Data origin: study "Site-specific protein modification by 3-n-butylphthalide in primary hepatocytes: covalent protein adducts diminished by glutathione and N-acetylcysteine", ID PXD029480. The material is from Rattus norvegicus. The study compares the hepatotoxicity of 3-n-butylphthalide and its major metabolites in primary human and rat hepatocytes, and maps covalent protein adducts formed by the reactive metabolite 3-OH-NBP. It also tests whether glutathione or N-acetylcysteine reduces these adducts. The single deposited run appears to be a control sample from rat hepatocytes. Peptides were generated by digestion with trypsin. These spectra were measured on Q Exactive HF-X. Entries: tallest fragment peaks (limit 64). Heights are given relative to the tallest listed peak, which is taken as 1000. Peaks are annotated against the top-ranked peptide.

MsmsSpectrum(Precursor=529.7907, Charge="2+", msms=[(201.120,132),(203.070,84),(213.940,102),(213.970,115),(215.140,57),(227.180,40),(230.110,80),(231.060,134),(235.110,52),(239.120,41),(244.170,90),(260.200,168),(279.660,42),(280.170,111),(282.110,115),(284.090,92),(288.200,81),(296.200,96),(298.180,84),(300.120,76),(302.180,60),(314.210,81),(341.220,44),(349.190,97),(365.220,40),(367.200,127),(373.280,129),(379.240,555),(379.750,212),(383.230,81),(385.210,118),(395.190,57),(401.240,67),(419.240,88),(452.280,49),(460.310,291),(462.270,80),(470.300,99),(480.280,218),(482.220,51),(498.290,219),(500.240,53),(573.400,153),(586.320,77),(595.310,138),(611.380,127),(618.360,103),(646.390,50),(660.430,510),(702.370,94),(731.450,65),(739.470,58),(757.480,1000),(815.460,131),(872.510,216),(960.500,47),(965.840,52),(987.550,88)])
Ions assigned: 260.200 = y2, 373.280 = y3, 460.310 = y4, 573.400 = y5, 660.430 = y6, 757.480 = y7, 379.240 = y7++, 872.510 = y8, 987.550 = y9, 739.470 = y7-H2O, 284.090 = b3-H2O, 231.060 = int. DD, 282.110 = int. DPS-H2O, 296.200 = int. LSL-H2O, 300.120 = int. DPS, 314.210 = int. LSL, 385.210 = int. PSLS, 401.240 = int. SLSL, 498.290 = int. PSLSL, 611.380 = int. PSLSLI
Possible identities: {"ADDPSLSLIK": "99%"}
PTMs: none
Intensity explained: 57%
Bonds covered: 8 of 9
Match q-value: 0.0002
Stretches of unproven order: I9-K10